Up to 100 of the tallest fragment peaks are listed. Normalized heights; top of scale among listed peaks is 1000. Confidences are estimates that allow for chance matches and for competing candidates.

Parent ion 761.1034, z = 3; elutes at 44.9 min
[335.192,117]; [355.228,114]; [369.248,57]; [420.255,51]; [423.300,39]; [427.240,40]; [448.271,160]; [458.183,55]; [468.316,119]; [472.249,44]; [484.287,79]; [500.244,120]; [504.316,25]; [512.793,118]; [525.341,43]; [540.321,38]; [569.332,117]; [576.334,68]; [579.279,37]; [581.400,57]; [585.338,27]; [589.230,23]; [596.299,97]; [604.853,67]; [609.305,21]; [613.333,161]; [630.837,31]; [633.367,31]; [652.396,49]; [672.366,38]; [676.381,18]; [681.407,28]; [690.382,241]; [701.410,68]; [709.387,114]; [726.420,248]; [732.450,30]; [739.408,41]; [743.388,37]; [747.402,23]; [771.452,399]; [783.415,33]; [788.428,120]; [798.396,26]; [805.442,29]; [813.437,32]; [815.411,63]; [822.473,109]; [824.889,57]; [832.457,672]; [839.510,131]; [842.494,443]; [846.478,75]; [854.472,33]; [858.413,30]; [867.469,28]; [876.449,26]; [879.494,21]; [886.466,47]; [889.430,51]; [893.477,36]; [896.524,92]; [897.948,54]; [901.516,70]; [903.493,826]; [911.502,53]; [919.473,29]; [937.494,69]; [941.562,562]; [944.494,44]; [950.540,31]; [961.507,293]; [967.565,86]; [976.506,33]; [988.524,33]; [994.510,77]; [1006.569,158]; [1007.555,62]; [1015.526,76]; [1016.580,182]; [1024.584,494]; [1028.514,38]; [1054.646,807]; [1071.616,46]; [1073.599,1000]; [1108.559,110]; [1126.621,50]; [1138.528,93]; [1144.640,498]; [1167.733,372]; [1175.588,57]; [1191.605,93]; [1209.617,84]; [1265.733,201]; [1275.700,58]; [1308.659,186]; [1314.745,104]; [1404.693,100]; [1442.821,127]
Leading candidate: NQTGVIIIGAGLAGLAAANQLTSK
How sure: 0.99
Lower-ranked matches: none found
Molecular formula: C99H173N29O32
Measured neutral mass: 2280.288 Da
Peaks accounted for: 335.192: y3, 500.244: b5, 576.334: y5, 585.338: a6, 613.333: b6, 672.366: y6-H2O, 690.382: y6, 709.387: b7-NH3, 726.420: b7, 822.473: b8-NH3, 832.457: y8, 839.510: b8, 879.494: b9-NH3, 886.466: y9-NH3, 896.524: b9, 903.493: y9, 950.540: b10-NH3, 967.565: b10, 1006.569: b11-H2O, 1007.555: b11-NH3, 1016.580: y10, 1024.584: b11, 1073.599: y11, 1126.621: y12-H2O, 1144.640: y12, 1265.733: b14, 1314.745: y14
Looks chimeric with: IITHPNFNGNTLDNDIMLIK (3+), giving 676.381: b6, 846.478: y7, 937.494: b8, 961.507: y8, 994.510: b9, 1108.559: b10

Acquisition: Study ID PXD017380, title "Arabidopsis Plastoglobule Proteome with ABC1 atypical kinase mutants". The specimen is from Arabidopsis thaliana. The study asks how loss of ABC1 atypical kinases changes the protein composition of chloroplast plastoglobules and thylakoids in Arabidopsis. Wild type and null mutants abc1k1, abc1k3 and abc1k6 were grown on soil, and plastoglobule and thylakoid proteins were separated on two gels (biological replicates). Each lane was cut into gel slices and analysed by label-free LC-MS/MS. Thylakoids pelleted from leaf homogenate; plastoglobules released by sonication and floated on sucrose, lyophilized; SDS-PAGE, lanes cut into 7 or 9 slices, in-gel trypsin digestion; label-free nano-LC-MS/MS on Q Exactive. Protein cleavage by trypsin. Run on Q Exactive.